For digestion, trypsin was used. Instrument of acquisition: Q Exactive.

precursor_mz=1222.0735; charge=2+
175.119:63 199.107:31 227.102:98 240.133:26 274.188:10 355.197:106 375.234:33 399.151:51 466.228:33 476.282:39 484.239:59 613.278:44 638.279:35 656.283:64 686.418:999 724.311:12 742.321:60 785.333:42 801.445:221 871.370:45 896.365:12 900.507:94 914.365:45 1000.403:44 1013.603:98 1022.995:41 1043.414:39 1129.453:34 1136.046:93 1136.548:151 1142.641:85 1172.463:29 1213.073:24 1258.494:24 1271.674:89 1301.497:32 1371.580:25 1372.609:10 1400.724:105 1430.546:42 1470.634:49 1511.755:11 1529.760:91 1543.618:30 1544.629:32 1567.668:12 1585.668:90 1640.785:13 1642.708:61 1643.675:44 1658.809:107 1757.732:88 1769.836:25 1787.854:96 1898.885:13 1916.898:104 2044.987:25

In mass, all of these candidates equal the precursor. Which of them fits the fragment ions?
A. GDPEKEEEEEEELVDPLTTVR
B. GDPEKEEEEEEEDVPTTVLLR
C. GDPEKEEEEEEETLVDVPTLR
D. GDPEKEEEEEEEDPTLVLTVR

Candidate A.

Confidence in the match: near certain
Fragment annotation: 175.119: y1, 199.107: int(PE-CO), 227.102: int(PE), 274.188: y2, 355.197: int(PEK), 375.234: y3, 399.151: b4, 476.282: y4, 484.239: int(PEKE), 613.278: int(PEKEE), 638.279: b6-H2O, 656.283: b6, 686.418: y6, 742.321: int(PEKEEE), 785.333: b7, 801.445: y7, 896.365: b8-H2O, 900.507: y8, 914.365: b8, 1013.603: y9, 1022.995: y17++, 1043.414: b9, 1136.046: y19++, 1136.548: y19++ isotope, 1142.641: y10, 1172.463: b10, 1213.073: precursor-H2O++, 1271.674: y11, 1301.497: b11, 1400.724: y12, 1430.546: b12, 1511.755: y13-H2O, 1529.760: y13, 1543.618: b13, 1544.629: b13 isotope, 1640.785: y14-H2O, 1642.708: b14, 1658.809: y14, 1757.732: b15, 1769.836: y15-H2O, 1787.854: y15, 1898.885: y16-H2O, 1916.898: y16, 2044.987: y17